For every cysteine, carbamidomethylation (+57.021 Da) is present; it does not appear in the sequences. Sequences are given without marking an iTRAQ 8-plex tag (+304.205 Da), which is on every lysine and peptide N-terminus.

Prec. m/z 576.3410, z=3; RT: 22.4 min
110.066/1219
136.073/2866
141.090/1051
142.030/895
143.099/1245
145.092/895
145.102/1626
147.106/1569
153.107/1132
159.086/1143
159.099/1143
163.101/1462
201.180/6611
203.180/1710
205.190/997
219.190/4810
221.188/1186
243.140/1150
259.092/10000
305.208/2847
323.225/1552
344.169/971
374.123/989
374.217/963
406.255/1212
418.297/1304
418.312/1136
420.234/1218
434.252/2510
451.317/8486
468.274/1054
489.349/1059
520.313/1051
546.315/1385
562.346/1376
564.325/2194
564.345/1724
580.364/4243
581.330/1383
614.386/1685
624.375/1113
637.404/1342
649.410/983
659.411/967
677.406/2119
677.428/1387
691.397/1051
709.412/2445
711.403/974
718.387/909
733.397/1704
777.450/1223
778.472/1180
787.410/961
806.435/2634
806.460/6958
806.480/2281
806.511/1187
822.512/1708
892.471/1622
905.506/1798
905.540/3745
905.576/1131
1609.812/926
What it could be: {"TGTLEVIEEK": "almost certain"}
Modifications: only the fixed ones; Calculated mass: 1725.9974 Da; Precursor mass error: +2.2 ppm; Share of listed intensity explained: 29%; Bonds covered: 8 of 9; Species: Arachis hypogaea; Observed mass: 1726.001 Da; Order not fixed by the main ion series: G2-T3
Matched peaks:
m/z 451.317: y1
m/z 580.364: y2
m/z 709.412: y3
m/z 406.255: b1
m/z 564.325: b3
m/z 677.406: b4
m/z 806.460: b5
m/z 905.540: b6
m/z 562.346: y2-H2O
m/z 691.397: y3-H2O
m/z 546.315: b3-H2O
m/z 659.411: b4-H2O

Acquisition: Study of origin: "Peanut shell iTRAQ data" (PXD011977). Sample species: Arachis hypogaea. Conditions of this sample: run type: fraction series; material: shell; extract: high-pH reversed-phase peptide fraction; itraq channels: mixed treatment conditions. Protease: trypsin. The experiment used TripleTOF 5600 as its mass spectrometer.